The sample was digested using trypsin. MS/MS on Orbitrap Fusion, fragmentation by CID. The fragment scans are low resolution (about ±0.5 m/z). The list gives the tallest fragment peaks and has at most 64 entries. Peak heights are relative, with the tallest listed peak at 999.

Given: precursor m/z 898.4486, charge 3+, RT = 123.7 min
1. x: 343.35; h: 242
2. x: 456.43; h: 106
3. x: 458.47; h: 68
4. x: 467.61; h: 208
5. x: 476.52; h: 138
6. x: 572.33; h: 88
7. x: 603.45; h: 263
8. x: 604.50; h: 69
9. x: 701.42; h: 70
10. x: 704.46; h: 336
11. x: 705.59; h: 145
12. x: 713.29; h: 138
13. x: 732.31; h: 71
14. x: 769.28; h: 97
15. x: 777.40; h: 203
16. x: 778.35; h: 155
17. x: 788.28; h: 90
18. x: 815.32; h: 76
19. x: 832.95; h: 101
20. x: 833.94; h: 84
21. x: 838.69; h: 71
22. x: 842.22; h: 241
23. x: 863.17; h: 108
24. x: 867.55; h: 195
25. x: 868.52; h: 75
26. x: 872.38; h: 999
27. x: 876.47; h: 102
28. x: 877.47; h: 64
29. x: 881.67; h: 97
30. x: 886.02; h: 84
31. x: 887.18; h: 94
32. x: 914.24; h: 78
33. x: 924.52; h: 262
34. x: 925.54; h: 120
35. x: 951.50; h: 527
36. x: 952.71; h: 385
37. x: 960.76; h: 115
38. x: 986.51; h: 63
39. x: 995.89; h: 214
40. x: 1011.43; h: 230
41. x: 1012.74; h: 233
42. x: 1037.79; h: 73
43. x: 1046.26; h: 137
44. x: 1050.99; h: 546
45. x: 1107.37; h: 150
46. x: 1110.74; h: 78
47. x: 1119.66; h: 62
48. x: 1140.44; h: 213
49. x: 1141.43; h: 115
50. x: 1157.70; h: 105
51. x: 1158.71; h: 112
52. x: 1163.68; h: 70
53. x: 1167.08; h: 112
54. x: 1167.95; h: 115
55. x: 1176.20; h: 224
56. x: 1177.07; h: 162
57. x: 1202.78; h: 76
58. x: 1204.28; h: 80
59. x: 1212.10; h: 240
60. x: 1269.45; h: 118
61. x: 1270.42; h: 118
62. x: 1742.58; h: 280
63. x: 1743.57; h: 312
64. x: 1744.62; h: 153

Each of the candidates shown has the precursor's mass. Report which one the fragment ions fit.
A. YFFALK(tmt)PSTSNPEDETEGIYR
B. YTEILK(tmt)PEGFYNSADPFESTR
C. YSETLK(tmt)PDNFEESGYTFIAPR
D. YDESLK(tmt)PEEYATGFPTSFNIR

Answer: C
Ion types: b and y; matched: 5 for A, 3 for B, 25 for C and 1 for D.

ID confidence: 99%
Fragment ions:
| m/z | ion |
|---|---|
| 343.35 | y3 |
| 456.43 | y4 |
| 476.52 | b6++ |
| 603.45 | y5 |
| 604.50 | y5 iso1 |
| 704.46 | y6 |
| 705.59 | y6 iso1 |
| 713.29 | b10++ |
| 777.40 | b11++ |
| 832.95 | b12-H2O++ |
| 842.22 | b12++ |
| 863.17 | y15-H2O++ |
| 867.55 | y7 |
| 868.52 | y7 iso1 |
| 872.38 | y15++ |
| 876.47 | b13-H2O++ |
| 914.24 | b14++ |
| 924.52 | y8 |
| 925.54 | y8 iso1 |
| 951.50 | b6 |
| 986.51 | b15-H2O++ |
| 995.89 | b15++ |
| 1011.43 | y9 |
| 1046.26 | b16++ |
| 1050.99 | y16++ |
| 1107.37 | y17++ |
| 1110.74 | b17-H2O++ |
| 1119.66 | b17++ |
| 1140.44 | y10 |
| 1141.43 | y10 iso1 |
| 1157.70 | y18++ |
| 1163.68 | b8 |
| 1167.08 | b18-H2O++ |
| 1176.20 | b18++ |
| 1202.78 | b19-H2O++ |
| 1269.45 | y11 |
| 1270.42 | y11 iso1 |
| 1742.58 | y15 |
| 1743.57 | y15 iso1 |